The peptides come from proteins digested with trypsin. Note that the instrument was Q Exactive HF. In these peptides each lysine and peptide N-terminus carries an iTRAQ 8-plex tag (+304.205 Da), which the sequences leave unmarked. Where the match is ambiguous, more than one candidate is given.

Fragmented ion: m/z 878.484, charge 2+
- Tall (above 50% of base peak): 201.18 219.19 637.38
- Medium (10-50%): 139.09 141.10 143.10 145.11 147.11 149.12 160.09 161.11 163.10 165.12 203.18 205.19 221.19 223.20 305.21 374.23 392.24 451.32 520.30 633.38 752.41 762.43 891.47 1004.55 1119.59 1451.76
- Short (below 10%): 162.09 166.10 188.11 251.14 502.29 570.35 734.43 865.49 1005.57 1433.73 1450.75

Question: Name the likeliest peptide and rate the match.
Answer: SQLEELN(+0.98)GEK
Confidence: 0.99
Other contenders: n/a

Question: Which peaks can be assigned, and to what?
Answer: [(451.32, "y1"), (637.38, "y3"), (752.41, "y4"), (865.49, "y5"), (392.24, "b1"), (520.30, "b2"), (633.38, "b3"), (762.43, "b4"), (891.47, "b5"), (1004.55, "b6"), (1119.59, "b7"), (502.29, "b2-H2O"), (734.43, "a4"), (305.21, "cleaved tag")]

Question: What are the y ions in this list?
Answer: y1, y3, y4 and y5.

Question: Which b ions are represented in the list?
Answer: b1, b2, b3, b4, b5, b6 and b7.

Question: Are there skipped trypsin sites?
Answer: No missed cleavages.

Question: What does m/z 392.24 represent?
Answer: Identity of m/z 392.24: b1 - the first residue (S), charge 1+.